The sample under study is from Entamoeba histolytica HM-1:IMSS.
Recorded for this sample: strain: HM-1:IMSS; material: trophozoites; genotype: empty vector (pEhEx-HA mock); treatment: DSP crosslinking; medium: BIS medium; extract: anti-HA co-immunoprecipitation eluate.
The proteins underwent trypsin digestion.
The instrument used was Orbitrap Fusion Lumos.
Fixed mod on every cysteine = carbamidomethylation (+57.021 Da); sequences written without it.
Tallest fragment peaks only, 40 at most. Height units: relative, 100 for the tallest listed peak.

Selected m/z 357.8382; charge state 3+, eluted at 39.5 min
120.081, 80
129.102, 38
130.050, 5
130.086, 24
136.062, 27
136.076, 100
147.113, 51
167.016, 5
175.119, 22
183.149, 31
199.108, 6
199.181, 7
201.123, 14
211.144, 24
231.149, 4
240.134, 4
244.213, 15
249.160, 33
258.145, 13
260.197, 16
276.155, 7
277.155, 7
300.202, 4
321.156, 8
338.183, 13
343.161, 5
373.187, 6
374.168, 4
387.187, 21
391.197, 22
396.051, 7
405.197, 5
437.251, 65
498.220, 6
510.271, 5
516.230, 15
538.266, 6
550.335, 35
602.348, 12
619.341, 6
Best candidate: KFDFEEEK
Reliability: 99%
Modifications: none
Elemental formula: C49H70N10O17
Order not fixed by the main ion series: K1-D3
Annotated peaks:
y1: 147.113
y2: 276.155
y3: 405.197
b3: 391.197
b4: 538.266
y1-H2O: 129.102
y1-NH3: 130.086
y2-H2O: 258.145
y3-H2O: 387.187
y4-H2O: 516.230
b3-H2O: 373.187
b3-NH3: 374.168
a4: 510.271
imm F: 120.081